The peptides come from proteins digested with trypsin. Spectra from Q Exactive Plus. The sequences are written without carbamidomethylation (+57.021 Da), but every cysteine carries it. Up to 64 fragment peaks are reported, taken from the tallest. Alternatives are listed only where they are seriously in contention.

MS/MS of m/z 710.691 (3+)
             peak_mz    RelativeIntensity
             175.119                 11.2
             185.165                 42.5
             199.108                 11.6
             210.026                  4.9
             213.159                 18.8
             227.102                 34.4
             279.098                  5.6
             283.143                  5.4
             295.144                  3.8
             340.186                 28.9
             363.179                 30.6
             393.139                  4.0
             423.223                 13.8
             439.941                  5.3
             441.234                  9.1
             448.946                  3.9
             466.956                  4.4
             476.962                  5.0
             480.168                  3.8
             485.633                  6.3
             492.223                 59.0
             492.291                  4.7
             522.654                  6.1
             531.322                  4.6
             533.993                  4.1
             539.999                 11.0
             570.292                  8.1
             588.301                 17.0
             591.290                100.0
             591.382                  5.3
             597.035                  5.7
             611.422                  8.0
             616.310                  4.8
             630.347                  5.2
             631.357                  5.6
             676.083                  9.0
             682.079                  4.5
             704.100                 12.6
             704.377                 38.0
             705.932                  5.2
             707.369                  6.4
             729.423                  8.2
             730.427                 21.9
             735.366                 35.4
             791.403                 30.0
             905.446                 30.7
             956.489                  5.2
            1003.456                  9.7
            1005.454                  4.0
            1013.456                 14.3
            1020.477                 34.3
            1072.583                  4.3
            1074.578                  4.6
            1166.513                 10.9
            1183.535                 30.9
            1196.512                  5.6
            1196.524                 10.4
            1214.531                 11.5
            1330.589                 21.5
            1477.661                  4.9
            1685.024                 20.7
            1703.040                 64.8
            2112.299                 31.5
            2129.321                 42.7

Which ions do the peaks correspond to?
591.290 y5, 492.223 y4, 185.165 a2, 704.377 y6, 735.366 int PELTFF, 227.102 int PE, 1020.477 y9, 1183.535 y10, 905.446 y8, 363.179 y3, 791.403 y7, 340.186 int PEL, 1330.589 y11, 213.159 b2, 588.301 int PELTF, 199.108 int PE-CO, 175.119 y1, 1166.513 y10-NH3, 1003.456 y9-NH3, 441.234 int PELT, 279.098 int YD, 1477.661 y12, 393.139 int YDN, 480.168 int YDNS, 295.144 int FF

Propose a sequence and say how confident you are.
IVPELTFFYDNSLVEGMR
Probability correct: 0.99

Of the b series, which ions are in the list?
b2.

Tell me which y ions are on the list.
y1, y3, y4, y5, y6, y7, y8, y9, y10, y11 and y12.

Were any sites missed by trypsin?
No.